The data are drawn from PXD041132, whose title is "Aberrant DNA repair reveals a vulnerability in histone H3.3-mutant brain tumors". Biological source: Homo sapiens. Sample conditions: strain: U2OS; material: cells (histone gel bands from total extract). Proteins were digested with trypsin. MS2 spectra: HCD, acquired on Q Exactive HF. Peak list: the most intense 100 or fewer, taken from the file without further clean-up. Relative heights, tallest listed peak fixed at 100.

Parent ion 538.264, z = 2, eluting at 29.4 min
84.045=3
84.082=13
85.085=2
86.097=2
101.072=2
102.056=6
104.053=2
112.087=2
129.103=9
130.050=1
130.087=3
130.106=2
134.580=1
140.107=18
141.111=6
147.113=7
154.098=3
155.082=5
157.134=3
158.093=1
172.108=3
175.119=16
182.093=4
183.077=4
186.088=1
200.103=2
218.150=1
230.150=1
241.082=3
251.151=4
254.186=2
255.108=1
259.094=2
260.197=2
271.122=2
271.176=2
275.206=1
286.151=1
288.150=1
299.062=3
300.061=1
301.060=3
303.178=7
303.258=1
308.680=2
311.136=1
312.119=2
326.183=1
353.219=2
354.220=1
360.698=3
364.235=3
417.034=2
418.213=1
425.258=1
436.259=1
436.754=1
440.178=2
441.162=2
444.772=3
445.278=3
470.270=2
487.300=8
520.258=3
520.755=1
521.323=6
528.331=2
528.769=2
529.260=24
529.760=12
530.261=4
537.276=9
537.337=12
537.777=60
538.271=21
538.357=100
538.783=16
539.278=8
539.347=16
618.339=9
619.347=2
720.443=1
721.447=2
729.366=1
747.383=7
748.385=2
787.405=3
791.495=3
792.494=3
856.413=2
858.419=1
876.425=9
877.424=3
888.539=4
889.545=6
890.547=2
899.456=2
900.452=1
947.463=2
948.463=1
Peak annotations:
- y1, 175.119
- y2, 303.178
- y3, 487.300
- y4, 618.339
- y5, 747.383
- y6, 876.425
- y7, 947.463
- b2, 200.103
- y1-NH3, 158.093
- y2-NH3, 286.151
- y3-NH3, 470.270
- y5-H2O, 729.366
- y6-H2O, 858.419
- b2-H2O, 182.093
- b2-NH3, 183.077
- b3-H2O, 311.136
- b3-NH3, 312.119
- b4-H2O, 440.178
- b4-NH3, 441.162
- a1, 101.072
- a2, 172.108
- precursor-H2O++, 529.260
- imm E-H2O, 84.045
- imm E, 102.056
- imm M, 104.053
- imm R-NH3, 112.087
- precursor-H2O++ M+1, 529.760
- precursor-H2O++ M+2, 530.261
- y4 M+1, 619.347
- y5 M+1, 748.385
- y6 M+1, 877.424
- y7 M+1, 948.463
Peptide candidates:
1. QAEEMK[Propionyl]QR	good
Modified residues: propionylation on K6
Protein match: EF-hand domain-containing protein D2 (EFHD2, Q96C19)
Protein's organism: Homo sapiens
Precursor neutral mass: 1074.513 Da
Residues whose order the peaks leave open: none